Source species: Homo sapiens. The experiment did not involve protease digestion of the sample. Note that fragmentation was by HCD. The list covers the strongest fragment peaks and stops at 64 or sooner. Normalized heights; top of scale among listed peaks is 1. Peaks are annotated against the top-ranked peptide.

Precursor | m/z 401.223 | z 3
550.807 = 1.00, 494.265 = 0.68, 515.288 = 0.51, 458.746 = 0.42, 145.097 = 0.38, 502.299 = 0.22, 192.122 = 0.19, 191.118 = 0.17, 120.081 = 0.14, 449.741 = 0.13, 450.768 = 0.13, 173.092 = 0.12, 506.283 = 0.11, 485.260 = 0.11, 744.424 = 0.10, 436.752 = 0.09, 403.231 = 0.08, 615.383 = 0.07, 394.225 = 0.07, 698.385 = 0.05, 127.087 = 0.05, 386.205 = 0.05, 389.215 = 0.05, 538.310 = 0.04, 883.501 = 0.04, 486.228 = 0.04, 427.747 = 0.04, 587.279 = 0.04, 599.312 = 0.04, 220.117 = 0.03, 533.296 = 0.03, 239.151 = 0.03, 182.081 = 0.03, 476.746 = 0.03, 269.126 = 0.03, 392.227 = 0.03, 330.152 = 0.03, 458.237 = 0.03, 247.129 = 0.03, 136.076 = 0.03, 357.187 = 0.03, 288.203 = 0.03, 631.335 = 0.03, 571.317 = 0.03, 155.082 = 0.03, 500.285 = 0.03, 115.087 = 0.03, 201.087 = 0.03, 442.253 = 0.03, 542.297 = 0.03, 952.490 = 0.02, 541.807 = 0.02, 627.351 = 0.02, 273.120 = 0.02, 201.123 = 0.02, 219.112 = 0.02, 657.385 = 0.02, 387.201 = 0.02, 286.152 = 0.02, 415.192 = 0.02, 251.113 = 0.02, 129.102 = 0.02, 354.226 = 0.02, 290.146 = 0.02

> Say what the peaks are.
247.129: y(2) +DI | 403.231: y(3) +R | 502.299: y(4) +V | 615.383: y(5) +I | 744.424: y(6) +E | 450.768: y(7)++ +R | 515.288: y(8)++ +E | 550.807: y(9)++ +A | 173.092: b(2) +TA | 458.237: b(4) +ER | 587.279: b(5) +E | 386.205: y(3)-NH3 | 883.501: y(7)-NH3 | 442.253: y(7)-NH3++ | 506.283: y(8)-H2O++ | 541.807: y(9)-H2O++ | 542.297: y(9)-NH3++ | 155.082: b(2)-H2O | 145.097: a(2) | 201.087: int. AE | 286.152: int. ER | 357.187: int. AER | 415.192: int. ERE | 486.228: int. AERE

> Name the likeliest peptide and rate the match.
1. TAEREIVRDI, 0.99